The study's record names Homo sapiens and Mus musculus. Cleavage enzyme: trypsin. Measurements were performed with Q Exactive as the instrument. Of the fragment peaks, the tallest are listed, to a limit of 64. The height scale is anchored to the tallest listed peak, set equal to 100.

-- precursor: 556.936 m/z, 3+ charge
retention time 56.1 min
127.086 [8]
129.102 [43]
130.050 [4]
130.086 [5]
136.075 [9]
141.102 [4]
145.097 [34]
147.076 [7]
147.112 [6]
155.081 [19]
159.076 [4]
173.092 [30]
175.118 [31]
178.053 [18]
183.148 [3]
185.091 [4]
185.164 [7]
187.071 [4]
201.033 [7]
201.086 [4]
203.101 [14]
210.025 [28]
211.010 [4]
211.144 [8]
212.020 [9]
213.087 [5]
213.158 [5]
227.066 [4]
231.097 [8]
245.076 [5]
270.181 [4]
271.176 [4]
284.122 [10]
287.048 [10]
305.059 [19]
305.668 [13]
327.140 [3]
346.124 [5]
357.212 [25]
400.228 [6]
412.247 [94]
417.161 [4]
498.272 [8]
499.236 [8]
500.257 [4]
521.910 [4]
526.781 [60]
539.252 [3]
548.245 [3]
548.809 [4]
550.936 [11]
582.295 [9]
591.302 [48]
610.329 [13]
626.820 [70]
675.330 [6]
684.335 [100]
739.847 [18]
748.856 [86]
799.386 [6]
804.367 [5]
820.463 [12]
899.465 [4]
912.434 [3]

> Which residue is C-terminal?
Arginine [R].

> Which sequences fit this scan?
ATEDAEGGDGPRLPQR
Conf.: very high, 99%

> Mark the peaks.
684.34 is y13++, 412.25 is y7++, 748.86 is y14++, 626.82 is y12++, 526.78 is y10++, 591.30 is y11++, 145.10 is a2, 175.12 is y1, 173.09 is b2, 155.08 is b2-H2O, 739.85 is y14-H2O++, 203.10 is internal TE-CO, 550.94 is parent-H2O+++, 284.12 is b3-H2O, 582.30 is y11-H2O++, 231.10 is internal TE, 211.14 is internal LP, 498.27 is y9++, 400.23 is y3, 799.39 is y15++, 675.33 is y13-H2O++, 245.08 is internal ED, 346.12 is internal TED, 213.09 is internal TE-H2O, 159.08 is internal DA-CO, 187.07 is internal DA, 417.16 is b4, 227.07 is internal ED-H2O, 201.09 is internal AE, 183.15 is internal LP-CO

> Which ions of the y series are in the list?
y1, y3, y7, y9, y10, y11, y12, y13, y14 and y15.

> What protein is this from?
Arginine/serine-rich protein PNISR (PNISR, Q8TF01, Homo sapiens), residues 270 to 285; it is shared, with other genes numbering 1.

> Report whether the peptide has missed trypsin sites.
Cleavage did not occur after R12; the total is 1.